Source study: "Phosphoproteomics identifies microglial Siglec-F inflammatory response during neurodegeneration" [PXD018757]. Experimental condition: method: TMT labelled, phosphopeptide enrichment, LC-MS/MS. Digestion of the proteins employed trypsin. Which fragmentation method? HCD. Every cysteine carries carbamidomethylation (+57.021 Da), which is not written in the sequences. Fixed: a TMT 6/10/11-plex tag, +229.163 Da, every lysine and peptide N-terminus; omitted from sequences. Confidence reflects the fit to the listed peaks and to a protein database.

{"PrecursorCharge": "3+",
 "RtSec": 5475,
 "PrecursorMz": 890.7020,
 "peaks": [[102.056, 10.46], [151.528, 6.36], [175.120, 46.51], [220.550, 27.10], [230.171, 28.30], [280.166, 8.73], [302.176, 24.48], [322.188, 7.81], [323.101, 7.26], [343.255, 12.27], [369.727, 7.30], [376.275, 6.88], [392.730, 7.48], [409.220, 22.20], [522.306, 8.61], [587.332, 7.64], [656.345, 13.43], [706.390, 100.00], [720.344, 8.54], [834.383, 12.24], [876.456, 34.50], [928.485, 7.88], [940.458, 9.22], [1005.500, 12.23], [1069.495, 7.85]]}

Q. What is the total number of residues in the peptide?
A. Length: 20 residues.

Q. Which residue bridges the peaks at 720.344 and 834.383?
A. The gap comes to 114.039. The residue that fits is asparagine (N), residue mass 114.043.

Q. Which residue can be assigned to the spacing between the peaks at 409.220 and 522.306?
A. It works out to 113.086, which fits leucine or isoleucine (L/I) (residue mass 113.084).

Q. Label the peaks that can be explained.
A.
m/z 175.120: y1 +R
m/z 322.188: y2 +F
m/z 409.220: y3 +S
m/z 522.306: y4 +L
m/z 706.390: y6 +PS
m/z 940.458: y8 +SM(+15.99)
m/z 1069.495: y9 +E
m/z 343.255: b1 +L
m/z 720.344: b4 +M(+15.99)DD
m/z 834.383: b5 +N
m/z 876.456: y8-CH4SO
m/z 1005.500: y9-CH4SO
m/z 656.345: b4-CH4SO
m/z 102.056: immonium E
m/z 230.171: tag ion

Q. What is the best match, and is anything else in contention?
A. LM(+15.99)DDNDS(+79.97)ENNQESM(+15.99)PSLSFR
Match confidence: high, 98%

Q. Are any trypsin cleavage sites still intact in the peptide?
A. No missed cleavages.

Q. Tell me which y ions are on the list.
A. y1, y2, y3, y4, y6, y8 and y9.

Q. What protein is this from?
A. A-type voltage-gated potassium channel KCND3 (Kcnd3, Q9Z0V1), residues 147 to 166.

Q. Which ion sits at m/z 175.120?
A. Ion: y1. m/z: 175.120. Corresponds to the last residue (R), charge 1+.